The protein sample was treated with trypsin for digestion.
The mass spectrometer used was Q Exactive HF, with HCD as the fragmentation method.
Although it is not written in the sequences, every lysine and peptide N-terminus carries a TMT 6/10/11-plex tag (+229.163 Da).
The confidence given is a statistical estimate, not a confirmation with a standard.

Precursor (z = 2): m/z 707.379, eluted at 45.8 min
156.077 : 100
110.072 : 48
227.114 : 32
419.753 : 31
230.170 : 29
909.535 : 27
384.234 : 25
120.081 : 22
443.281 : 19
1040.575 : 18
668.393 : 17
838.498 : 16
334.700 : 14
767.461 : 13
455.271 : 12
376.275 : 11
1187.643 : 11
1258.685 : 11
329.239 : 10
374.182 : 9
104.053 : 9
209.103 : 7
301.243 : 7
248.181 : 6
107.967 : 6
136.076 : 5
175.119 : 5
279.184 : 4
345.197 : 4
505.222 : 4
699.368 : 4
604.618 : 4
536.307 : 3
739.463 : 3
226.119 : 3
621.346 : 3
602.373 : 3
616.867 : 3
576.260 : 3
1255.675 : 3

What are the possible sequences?
VNPQVAAMFAH, high

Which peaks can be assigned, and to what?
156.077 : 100 y1
110.072 : 48 immonium H
227.114 : 32 y2
419.753 : 31 ?
230.170 : 29 cleaved tag
909.535 : 27 b7
384.234 : 25 ?
120.081 : 22 immonium F
443.281 : 19 b2
1040.575 : 18 b8
668.393 : 17 b4
838.498 : 16 b6
334.700 : 14 ?
767.461 : 13 b5
455.271 : 12 ?
376.275 : 11 ?
1187.643 : 11 b9
1258.685 : 11 b10
329.239 : 10 b1
374.182 : 9 y3
104.053 : 9 immonium M
209.103 : 7 y2-H2O
301.243 : 7 a1
248.181 : 6 ?
107.967 : 6 ?
136.076 : 5 ?
175.119 : 5 ?
279.184 : 4 ?
345.197 : 4 ?
505.222 : 4 y4
699.368 : 4 ?
604.618 : 4 ?
536.307 : 3 ?
739.463 : 3 a5
226.119 : 3 PQ internal
621.346 : 3 ?
602.373 : 3 ?
616.867 : 3 ?
576.260 : 3 y5
1255.675 : 3 ?

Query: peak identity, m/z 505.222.
The m/z 505.222 peak is y4, meaning the last 4 residues (MFAH), charge 1+.

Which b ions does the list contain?
b1, b2, b4, b5, b6, b7, b8, b9 and b10.